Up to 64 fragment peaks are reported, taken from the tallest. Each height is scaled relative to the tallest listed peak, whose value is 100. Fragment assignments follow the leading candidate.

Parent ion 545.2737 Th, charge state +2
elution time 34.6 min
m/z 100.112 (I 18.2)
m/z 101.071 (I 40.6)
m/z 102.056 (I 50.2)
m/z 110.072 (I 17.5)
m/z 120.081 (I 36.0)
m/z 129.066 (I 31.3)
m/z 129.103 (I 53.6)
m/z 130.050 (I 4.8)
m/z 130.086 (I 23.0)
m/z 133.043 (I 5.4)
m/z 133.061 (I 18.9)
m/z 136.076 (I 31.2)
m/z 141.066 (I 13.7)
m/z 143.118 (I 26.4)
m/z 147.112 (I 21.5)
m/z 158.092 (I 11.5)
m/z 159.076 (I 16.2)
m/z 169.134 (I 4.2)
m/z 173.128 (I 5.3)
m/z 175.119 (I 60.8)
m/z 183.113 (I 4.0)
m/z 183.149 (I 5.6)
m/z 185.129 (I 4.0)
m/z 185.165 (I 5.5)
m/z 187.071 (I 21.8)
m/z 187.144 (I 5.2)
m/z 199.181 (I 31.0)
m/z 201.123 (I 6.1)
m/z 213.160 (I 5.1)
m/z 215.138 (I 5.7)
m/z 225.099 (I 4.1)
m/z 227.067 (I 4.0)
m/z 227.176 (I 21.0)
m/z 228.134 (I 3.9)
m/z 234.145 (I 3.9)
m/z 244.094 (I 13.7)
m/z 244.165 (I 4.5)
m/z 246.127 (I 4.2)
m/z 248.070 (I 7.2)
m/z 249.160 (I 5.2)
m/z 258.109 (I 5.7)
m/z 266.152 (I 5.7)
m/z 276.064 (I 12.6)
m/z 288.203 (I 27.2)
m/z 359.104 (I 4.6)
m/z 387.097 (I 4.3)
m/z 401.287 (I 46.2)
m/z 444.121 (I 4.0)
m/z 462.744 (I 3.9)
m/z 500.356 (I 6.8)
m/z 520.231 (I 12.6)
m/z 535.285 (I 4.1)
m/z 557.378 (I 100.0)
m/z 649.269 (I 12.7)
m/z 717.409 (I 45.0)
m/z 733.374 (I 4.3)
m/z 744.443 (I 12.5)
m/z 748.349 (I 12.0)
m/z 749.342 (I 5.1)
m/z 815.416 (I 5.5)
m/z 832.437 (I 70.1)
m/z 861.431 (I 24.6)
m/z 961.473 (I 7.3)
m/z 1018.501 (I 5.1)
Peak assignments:
y_5	557.378
y_7	832.437
y_1	175.119
imm. E	102.056
y_3	401.287
y_6	717.409
a_2	101.071
b_2	129.066
internal-LL-CO	199.181
y_2	288.203
internal-GE	187.071
internal-LL	227.176
internal-GE-CO	159.076
internal-N(deam)C(cam)	276.064
y_1-NH3	158.092
y_8	961.473
internal-N(deam)C(cam)-CO	248.070
y_4	500.356
b_3	258.109
internal-VL-CO	185.165
y_7-NH3	815.416
imm. C(cam)	133.043
y_9	1018.501
internal-VL	213.160
Sequences that fit:
1) AGEN(deam)C(cam)GVLLR (prob. 99%)
Elemental formula: C44H76N14O16S; Precursor error: +4.0 ppm; Backbone bonds with an ion: 9 of 9; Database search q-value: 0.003; Precursor neutral mass: 1088.533 Da

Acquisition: The proteins had been digested by trypsin. Instrument and fragmentation method: Q Exactive, HCD.